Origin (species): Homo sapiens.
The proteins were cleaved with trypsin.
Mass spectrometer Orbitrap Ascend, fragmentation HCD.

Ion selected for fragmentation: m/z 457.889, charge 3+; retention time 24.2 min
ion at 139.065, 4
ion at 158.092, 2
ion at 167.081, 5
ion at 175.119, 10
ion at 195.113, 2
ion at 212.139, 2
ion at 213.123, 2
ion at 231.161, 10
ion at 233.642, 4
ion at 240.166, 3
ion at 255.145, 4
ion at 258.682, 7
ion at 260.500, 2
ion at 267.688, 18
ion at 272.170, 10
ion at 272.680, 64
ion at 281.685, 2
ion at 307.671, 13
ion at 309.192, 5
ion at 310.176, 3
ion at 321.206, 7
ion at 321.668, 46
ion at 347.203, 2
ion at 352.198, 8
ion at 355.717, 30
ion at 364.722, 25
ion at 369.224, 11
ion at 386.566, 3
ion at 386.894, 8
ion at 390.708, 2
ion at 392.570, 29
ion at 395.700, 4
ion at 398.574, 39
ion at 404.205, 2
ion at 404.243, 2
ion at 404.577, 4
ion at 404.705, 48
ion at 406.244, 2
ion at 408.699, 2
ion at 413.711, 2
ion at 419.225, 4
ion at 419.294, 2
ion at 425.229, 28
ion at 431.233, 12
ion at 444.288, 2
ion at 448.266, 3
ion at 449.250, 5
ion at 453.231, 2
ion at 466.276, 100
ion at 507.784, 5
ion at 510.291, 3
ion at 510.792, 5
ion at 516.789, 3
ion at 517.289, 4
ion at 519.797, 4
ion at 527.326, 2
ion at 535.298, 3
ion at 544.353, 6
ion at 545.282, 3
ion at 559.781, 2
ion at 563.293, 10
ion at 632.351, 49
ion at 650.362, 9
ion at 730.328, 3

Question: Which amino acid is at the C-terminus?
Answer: The residue is arginine (R).

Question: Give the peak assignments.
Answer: y1+ (175.119), y2+ (272.170), y3+ (369.224), y4+ (466.276), y4++ (233.642), y6+ (730.328), b1++ (231.161), b2++ (321.668), y1-NH3+ (158.092), y2-NH3+ (255.145), y3-NH3+ (352.198), y4-H2O+ (448.266), y4-NH3+ (449.250), y5-H3PO4+ (535.298), y6-H3PO4+ (632.351), b2-H3PO4+ (544.353), b2-H3PO4++ (272.680), b3-H3PO4++ (321.206), b4-H3PO4++ (404.705), b5-H3PO4++ (453.231), parent-H3PO4+++ (425.229), internal PP (195.113)

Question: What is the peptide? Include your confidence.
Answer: (tmtpro)-RT(ph)PS(ph)PPPR (confidence 0.99)

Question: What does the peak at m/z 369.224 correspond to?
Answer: Identity of m/z 369.224: y3+ - the last 3 residues (PPR), charge 1+.

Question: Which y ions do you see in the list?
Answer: y1, y2, y3, y4 and y6.

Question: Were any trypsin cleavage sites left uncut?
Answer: Count: 1. Location: after R1.